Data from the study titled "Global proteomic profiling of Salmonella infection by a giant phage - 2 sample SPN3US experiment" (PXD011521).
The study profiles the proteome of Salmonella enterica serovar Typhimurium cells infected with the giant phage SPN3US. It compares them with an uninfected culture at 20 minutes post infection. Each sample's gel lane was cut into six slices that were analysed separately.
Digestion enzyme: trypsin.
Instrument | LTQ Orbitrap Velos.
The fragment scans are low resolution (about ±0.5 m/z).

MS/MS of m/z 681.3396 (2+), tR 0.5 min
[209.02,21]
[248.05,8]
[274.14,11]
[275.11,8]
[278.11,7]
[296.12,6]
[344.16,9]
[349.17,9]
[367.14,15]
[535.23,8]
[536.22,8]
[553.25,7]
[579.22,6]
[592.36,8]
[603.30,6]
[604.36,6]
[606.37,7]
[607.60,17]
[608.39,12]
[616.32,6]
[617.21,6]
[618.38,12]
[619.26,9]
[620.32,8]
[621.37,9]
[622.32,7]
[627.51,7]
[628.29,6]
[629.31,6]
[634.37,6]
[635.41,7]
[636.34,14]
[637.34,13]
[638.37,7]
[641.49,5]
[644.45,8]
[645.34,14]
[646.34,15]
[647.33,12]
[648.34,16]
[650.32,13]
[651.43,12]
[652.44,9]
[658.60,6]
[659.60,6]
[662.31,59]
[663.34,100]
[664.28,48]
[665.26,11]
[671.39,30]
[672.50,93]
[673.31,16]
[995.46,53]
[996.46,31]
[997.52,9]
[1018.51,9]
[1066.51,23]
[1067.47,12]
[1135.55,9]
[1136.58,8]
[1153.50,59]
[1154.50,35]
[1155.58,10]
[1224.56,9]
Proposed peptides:
  HASAPATRPQ(+0.98)PVE | 95%
Precursor mass error: -6.5 ppm
Bond coverage: 7 of 12
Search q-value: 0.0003
Neutral mass: 1360.665 Da
Order not fixed by the main ion series: P5-A6, R8-Q10, P11-E13
Interpreted peaks:
b2	209.02
b3-H2O	278.11
b3	296.12
y3	344.16
b4-H2O	349.17
b4	367.14
b6	535.23
y5-NH3	553.25
b7	636.34
p-H2O²⁺	672.50
y9	995.46
y9 13C	996.46
b10	1018.51
y10	1066.51
y10 13C	1067.47
y11-H2O	1135.55
y11	1153.50
y11 13C	1154.50
y12	1224.56